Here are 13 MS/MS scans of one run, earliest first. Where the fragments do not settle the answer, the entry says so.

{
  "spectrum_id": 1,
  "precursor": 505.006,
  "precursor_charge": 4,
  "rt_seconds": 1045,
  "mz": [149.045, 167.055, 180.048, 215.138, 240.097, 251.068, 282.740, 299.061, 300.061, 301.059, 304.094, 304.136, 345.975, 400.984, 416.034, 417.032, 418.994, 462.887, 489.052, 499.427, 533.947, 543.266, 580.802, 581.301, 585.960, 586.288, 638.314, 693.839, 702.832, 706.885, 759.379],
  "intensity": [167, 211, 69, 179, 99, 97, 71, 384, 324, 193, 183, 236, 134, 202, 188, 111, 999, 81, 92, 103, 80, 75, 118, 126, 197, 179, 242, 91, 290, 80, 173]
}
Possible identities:
  LEQQLEDSEREKENLR at M+1: very likely, 90%
Matched intensity: 21%
Ions assigned: y11++ at 702.83 | y10++ at 638.31 | a2 at 215.14 | y12++ at 759.38 | y9++ 13C at 581.30 | y9++ at 580.80 | y11-H2O++ at 693.84

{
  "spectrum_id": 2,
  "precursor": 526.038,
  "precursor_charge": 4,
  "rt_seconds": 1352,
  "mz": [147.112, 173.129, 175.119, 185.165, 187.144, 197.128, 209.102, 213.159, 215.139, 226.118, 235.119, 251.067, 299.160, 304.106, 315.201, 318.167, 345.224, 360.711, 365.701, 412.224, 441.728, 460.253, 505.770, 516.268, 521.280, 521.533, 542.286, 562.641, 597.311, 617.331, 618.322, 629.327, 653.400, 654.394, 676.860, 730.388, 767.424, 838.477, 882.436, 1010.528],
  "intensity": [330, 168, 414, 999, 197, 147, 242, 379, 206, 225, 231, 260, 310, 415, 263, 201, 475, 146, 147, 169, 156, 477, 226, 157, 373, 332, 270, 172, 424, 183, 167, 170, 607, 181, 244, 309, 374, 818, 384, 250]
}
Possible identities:
  GPNKHTLTQIKDAVHDGLR at M+1: near certain, 98%
Matched intensity: 49%
Ions assigned: y4 at 460.25 | y3 at 345.22 | y5 at 597.31 | y1 at 175.12 | y8 at 882.44 | y7 at 767.42 | precursor-H2O++++ at 521.28 | precursor-NH3++++ at 521.53 | y5++ at 299.16 | b7-H2O at 730.39 | y9 at 1010.53 | y12++ at 676.86 | y9++ at 505.77 | internal TL at 215.14 | b6++ at 318.17 | internal TL-CO at 187.14 | y11-H2O++ at 617.33 | b5-H2O at 516.27 | y8++ at 441.73 | b7-H2O++ at 365.70 | internal TL-H2O at 197.13

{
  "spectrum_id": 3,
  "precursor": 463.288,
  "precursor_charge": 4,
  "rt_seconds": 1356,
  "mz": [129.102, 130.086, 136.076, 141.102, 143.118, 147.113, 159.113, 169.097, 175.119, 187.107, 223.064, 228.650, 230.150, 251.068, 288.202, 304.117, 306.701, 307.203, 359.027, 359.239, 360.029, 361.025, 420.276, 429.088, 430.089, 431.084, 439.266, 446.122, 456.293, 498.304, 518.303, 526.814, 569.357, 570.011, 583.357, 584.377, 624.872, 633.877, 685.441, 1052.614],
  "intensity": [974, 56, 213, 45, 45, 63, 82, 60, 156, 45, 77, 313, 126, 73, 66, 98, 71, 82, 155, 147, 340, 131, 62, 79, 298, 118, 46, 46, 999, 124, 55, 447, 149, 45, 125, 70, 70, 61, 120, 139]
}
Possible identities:
  KILRD(me)NIQGITKPAIR: toss-up, 60%
  KILR(me)DNIQGITKPAIR: long shot, 25%
Same sequence; the site is what is uncertain.
Ions assigned, taking the likeliest candidate: y4 at 456.29 | b9++ at 526.81 | y4++ at 228.65 | y1 at 175.12 | y3 at 359.24 | b9 at 1052.61 | internal TK at 230.15 | b10++ at 583.36 | b8++ at 498.30 | y6 at 685.44 | b11-H2O++ at 624.87 | y2 at 288.20 | b11++ at 633.88 | internal PA at 169.10 | b9-NH3++ at 518.30 | y4-NH3 at 439.27 | internal PA-CO at 141.10

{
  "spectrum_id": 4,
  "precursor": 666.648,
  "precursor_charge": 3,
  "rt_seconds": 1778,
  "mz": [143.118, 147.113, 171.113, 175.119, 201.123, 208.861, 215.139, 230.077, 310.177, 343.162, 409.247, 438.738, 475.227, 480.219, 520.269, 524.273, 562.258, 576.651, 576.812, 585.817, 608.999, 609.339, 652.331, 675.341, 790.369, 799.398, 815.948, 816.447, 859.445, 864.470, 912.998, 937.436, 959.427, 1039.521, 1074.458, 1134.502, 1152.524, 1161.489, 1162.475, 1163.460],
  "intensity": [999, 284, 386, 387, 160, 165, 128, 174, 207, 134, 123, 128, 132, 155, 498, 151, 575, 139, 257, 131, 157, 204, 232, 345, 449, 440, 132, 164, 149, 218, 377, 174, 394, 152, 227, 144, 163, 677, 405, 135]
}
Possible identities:
  GTGGVDTASVGGTFDISNADR at M+1: very likely, 90%
Matched intensity: 21%
Ions assigned: y5 at 562.26 | y7 at 790.37 | y1 at 175.12 | y6 at 675.34 | y8 at 937.44 | y11 at 1152.52 | y4 at 475.23

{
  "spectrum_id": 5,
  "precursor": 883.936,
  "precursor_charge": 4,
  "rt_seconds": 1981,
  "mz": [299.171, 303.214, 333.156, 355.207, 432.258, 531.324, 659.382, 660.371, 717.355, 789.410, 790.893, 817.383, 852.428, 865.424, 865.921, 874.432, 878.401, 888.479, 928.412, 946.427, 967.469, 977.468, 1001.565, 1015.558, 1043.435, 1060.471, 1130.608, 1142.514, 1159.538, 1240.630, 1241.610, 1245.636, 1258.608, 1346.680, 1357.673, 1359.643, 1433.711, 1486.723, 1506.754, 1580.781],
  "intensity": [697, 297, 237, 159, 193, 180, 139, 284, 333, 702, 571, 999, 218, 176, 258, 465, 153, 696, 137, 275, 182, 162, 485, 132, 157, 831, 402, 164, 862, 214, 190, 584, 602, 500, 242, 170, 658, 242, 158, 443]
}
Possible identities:
  IGQLYAVAEASKN(deam)ETGGGEGIEVVVNEPYSDHAK: toss-up, 55%
  IGQLYAVAEASKNETGGGEGIEVVVNEPYSDHAK at M+1: long shot, 35%
Deamidation and a 13C precursor both add about 1 Da.
Ions assigned, taking the likeliest candidate: y7 at 817.38 | y10 at 1159.54 | y9 at 1060.47 | b3 at 299.17 | y11 at 1258.61 | b18++ at 874.43 | y8 at 946.43 | b18-NH3++ at 865.92 | y12 at 1357.67 | y13 at 1486.72 | b20++ at 967.47 | b18-H2O++ at 865.42 | y10-NH3 at 1142.51 | y3 at 355.21 | y9-NH3 at 1043.44 | y8-H2O at 928.41

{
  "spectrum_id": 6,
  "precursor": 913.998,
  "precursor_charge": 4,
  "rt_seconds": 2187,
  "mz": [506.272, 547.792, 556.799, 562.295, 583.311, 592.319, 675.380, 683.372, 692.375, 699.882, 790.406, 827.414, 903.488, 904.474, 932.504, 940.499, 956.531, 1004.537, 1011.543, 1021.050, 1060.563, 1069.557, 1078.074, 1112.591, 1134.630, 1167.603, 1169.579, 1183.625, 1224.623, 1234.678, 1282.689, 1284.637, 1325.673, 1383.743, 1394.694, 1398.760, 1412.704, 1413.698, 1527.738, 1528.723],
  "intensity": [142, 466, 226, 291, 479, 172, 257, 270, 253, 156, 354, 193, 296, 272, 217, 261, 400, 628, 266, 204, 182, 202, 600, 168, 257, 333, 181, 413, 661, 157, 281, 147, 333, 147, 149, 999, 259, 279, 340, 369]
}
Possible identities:
  AC(cam)GVSRPVIATAVTINEGSQLKPQIQSLQQSIEK at M+2: very likely, 90%
Matched intensity: 56%
Ions assigned: y12 at 1398.76 | y19++ at 1078.07 | b12-H2O++ at 583.31 | b11-H2O++ at 547.79 | b12 at 1183.63 | y17++ at 956.53 | b13 at 1282.69 | b14-H2O++ at 683.37 | b10 at 1011.54 | b9 at 940.50 | b14++ at 692.38 | b11++ at 556.80 | y8 at 932.50 | y18++ at 1021.05 | y19-NH3++ at 1069.56 | b8 at 827.41 | y9 at 1060.56 | b12++ at 592.32 | b11 at 1112.59 | y22++ at 1234.68 | y12++ at 699.88 | b14 at 1383.74 | b10++ at 506.27

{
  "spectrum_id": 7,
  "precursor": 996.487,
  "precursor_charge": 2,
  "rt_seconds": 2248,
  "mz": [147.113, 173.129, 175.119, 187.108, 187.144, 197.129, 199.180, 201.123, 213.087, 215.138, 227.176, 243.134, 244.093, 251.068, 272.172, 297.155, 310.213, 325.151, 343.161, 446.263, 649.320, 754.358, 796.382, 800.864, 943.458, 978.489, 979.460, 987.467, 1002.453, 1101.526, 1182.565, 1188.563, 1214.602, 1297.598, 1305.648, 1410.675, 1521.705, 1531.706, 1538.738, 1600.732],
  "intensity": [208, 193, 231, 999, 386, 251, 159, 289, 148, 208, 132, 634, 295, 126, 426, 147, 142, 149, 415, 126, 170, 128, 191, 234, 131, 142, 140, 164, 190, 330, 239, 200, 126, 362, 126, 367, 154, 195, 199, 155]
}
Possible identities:
  YGTEDLVSHVSTGGGASLEL: very likely, 90%
Matched intensity: 23%
Ions assigned: y2-H2O at 243.13 | b10 at 1101.53 | b17-H2O++ at 800.86 | b11 at 1188.56 | b16 at 1531.71 | b9 at 1002.45 | precursor-H2O++ at 987.47 | b17-H2O at 1600.73 | y13 at 1214.60

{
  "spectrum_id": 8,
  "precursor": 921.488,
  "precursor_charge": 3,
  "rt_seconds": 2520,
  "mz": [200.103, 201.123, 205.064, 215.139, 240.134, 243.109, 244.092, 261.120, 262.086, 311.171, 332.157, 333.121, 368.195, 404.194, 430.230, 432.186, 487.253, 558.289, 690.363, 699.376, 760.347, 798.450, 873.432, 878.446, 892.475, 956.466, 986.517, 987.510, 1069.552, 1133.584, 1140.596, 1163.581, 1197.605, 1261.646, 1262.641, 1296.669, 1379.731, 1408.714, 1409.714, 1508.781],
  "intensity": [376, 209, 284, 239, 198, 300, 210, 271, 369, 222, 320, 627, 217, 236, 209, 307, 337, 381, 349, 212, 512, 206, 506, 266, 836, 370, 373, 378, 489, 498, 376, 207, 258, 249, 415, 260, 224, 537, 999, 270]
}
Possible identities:
  KVVDYTTAKEYADSLAIPFLETSAK at M+2: toss-up, 55%
Ions assigned: y8 at 892.48 | y20-H2O++ at 1069.55 | b8 at 878.45 | y2-NH3 at 201.12

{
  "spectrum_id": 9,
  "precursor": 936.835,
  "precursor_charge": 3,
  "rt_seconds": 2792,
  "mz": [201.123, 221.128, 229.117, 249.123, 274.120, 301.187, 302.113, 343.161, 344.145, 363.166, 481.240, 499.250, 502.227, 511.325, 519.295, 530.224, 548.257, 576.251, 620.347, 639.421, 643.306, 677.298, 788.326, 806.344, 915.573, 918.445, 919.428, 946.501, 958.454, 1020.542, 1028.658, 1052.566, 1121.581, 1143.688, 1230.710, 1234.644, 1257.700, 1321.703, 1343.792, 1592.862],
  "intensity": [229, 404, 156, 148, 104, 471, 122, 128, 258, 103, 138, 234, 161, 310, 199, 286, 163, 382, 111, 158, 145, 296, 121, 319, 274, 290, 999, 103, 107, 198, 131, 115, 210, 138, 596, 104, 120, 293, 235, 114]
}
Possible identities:
  TFGGIDILVNNASAISLTGTLETPM(ox)KK at M+1: very likely, 85%
Matched intensity: 24%
Ions assigned: a2 at 221.13 | y12 at 1321.70 | y10 at 1121.58 | y4 at 519.30 | y9 at 1020.54 | b2 at 249.12 | internal GGID at 343.16 | y12-CH4SO at 1257.70 | y20++ at 1052.57 | y15 at 1592.86 | y5 at 620.35 | b4 at 363.17 | y18++ at 946.50

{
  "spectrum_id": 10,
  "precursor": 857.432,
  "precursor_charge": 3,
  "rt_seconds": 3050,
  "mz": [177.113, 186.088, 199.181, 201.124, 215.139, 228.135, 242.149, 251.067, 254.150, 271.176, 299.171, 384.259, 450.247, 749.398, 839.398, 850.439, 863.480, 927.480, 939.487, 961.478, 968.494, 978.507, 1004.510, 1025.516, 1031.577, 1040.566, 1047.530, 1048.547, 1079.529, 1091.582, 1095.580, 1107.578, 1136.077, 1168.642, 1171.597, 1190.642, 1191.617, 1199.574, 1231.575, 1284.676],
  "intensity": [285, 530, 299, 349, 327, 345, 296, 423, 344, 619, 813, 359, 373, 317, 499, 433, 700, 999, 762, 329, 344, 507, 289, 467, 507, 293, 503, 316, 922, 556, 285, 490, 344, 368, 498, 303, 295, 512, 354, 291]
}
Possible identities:
  AVADYNSVEDGEKVIQTALDAFGR at M+2: very likely, 85%
  AVADYN(deam)SVEDGEKVIQTALDAFGR at M+1: long shot, 5%
Deamidation and a 13C precursor both add about 1 Da.
Matched intensity: 20%
Ions assigned, taking the likeliest candidate: y10 at 1091.58 | y22++ at 1199.57 | y9 at 978.51 | y8 at 850.44 | y4 at 450.25 | y9-NH3 at 961.48 | y7 at 749.40 | y11 at 1190.64 | b3 at 242.15

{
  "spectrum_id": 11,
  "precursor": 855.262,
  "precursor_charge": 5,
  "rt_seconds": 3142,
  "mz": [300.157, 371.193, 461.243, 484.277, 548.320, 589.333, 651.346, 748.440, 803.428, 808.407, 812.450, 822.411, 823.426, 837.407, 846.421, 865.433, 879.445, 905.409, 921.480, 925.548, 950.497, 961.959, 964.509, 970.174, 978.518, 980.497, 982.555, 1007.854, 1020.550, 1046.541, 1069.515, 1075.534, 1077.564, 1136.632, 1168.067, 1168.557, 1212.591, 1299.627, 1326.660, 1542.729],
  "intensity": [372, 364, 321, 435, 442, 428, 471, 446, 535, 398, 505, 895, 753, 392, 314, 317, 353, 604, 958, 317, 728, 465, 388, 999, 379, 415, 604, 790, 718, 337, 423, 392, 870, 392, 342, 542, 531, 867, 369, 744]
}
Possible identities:
  TGKPLSVELGPGILGSIFDGIQRPLKDIN(deam)EM(ox)TESIYIPR at M+1: toss-up, 55%
  TGKPLSVELGPGILGSIFDGIQRPLKDINEM(ox)TESIYIPR at M+2: long shot, 5%
Deamidation and a 13C precursor both add about 1 Da.
Ions assigned, taking the likeliest candidate: b10 at 982.56 | b8 at 812.45 | y6 at 748.44 | y4 at 548.32 | b12 at 1136.63 | y8 at 978.52 | y22++ at 1326.66 | y17++ at 1046.54 | b9 at 925.55

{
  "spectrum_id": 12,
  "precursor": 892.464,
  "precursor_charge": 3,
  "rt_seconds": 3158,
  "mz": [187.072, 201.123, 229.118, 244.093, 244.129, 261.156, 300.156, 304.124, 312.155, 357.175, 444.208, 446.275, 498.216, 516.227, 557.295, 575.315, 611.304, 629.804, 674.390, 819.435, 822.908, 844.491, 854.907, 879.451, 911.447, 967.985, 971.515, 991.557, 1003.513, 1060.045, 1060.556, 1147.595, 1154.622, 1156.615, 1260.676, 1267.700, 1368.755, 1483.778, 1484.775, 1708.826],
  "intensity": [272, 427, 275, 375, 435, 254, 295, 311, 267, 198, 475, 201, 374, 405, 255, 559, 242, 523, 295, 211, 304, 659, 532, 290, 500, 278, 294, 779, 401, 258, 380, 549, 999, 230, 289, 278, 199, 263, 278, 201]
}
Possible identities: unknown

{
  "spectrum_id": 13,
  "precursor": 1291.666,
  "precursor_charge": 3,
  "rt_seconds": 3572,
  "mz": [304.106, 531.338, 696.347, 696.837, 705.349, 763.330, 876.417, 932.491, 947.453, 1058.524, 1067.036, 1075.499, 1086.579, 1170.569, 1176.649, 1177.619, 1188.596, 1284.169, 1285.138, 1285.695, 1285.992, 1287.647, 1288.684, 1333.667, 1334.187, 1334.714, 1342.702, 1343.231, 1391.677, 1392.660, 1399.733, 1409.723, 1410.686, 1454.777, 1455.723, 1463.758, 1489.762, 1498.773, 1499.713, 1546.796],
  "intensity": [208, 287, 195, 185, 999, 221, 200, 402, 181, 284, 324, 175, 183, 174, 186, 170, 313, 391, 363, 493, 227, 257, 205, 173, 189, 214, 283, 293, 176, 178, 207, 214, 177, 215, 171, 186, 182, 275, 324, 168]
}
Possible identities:
  AGSAVDDFIAQLVPLLEPGDIIIDGGNSEYRDSIRR at M+1: very likely, 90%
Matched intensity: 61%
Ions assigned: y12++ at 705.35 | y16++ at 932.49 | y23-H2O++ at 1284.17 | y19++ at 1067.04 | b12 at 1188.60 | y4 at 531.34 | y19-NH3++ at 1058.52 | y24++ at 1342.70 | y27++ at 1498.77 | b13 at 1287.65 | b8 at 763.33 | y26-NH3++ at 1454.78 | b9 at 876.42 | y12-H2O++ at 696.35 | y24-NH3++ at 1334.19 | y12-NH3++ at 696.84 | y27-H2O++ at 1489.76 | b10 at 947.45 | y12-NH3 at 1392.66 | y12-H2O at 1391.68 | b11 at 1075.50 | b12-H2O at 1170.57 | y28-NH3++ at 1546.80

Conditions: The biological source of the sample is Pocillopora acuta. The study asks which coral proteins change at the onset of metamorphosis, from swimming planula to the metamorphosis-committed settler (stage 4). Pools of larvae from distinct brooding Pocillopora acuta parent colonies were sampled at both stages to consider maternal carry-over effects. Experimental condition: material: whole larvae (pool of 10); time: planula larva. enzyme=trypsin. Peptides were fragmented with HCD and the spectra were recorded on Q Exactive HF.